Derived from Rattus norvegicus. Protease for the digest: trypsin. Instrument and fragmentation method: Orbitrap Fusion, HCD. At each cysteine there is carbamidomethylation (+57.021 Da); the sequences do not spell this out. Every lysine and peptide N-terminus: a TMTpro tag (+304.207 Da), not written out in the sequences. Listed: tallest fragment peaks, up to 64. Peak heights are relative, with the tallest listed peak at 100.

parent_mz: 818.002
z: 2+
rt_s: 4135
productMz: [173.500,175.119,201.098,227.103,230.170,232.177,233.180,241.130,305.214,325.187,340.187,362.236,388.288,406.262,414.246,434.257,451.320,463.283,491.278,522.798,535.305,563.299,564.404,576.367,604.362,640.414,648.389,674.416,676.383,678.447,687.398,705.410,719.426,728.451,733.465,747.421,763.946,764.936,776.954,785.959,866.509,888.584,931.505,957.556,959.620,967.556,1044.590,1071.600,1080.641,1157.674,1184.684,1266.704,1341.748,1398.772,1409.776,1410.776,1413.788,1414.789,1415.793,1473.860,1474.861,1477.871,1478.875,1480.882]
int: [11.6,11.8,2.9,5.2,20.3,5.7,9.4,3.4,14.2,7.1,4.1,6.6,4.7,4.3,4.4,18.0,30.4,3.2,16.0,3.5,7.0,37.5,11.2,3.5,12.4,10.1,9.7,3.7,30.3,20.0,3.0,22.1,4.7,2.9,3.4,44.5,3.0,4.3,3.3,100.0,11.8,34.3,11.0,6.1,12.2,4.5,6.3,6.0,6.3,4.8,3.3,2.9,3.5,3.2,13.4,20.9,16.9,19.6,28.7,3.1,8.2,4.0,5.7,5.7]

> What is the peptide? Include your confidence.
EEIAPINLK 99%

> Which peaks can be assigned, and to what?
305.214 intact tag, 325.187 int PIN, 406.262 a1, 434.257 b1, 451.320 y1, 535.305 a2, 563.299 b2, 564.404 y2, 648.389 a3, 676.383 b3, 678.447 y3, 719.426 a4, 747.421 b4, 888.584 y5, 957.556 b6, 959.620 y6, 1071.600 b7, 1184.684 b8

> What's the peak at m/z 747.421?
m/z 747.421 = b4; the first 4 residues (EEIA), charge 1+.

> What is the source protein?
Utrophin (Utrn, G3V7L1), residues 2727 to 2735.